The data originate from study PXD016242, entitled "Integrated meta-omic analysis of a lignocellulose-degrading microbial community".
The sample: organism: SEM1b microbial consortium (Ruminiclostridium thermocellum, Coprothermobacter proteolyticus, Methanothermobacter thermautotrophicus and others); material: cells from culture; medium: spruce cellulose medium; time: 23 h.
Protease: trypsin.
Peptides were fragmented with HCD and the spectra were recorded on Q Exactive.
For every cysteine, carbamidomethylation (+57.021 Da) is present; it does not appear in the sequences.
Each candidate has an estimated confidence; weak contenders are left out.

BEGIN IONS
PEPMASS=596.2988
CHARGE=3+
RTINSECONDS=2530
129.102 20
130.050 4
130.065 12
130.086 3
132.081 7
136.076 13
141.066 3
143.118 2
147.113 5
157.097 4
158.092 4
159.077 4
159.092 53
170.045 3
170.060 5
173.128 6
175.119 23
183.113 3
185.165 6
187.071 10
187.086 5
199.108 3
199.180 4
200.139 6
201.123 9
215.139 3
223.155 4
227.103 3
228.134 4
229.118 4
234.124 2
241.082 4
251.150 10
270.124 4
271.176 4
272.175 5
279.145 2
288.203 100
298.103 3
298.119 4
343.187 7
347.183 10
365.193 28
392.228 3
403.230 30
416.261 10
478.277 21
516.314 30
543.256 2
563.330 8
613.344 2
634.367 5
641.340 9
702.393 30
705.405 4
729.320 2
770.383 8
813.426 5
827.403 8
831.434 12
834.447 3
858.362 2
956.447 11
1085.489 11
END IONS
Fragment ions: 136.076 imm. Y, 158.092 y1-17, 159.077 internal-EG-28, 159.092 imm. W, 175.119 y1, 187.071 internal-EG, 200.139 a2, 201.123 internal-ID-28, 223.155 internal-IH-28, 228.134 b2, 229.118 internal-ID, 251.150 internal-IH, 271.176 y2-17, 288.203 y2, 343.187 y5-17^2, 347.183 b3-18, 365.193 b3, 403.230 y3, 478.277 b4, 516.314 y4, 543.256 internal-HLYE, 613.344 a5, 641.340 b5, 702.393 y5, 770.383 b6, 813.426 y6-18, 827.403 b7, 831.434 y6, 956.447 b8, 1085.489 b9
Ranking:
1) NIHLYEGEEWIDIR (almost certain)
PTMs: none | Molecular formula: C81H119N21O25 | Theoretical neutral mass: 1785.8686 Da | Share of listed intensity explained: 74% | Bond coverage: 12 of 13 | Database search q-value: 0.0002 | Protein: Iron-sulfur cluster-binding protein (Cthe_1269, A3DEX2) | Location: 109-122 | Observed mass: 1785.875 Da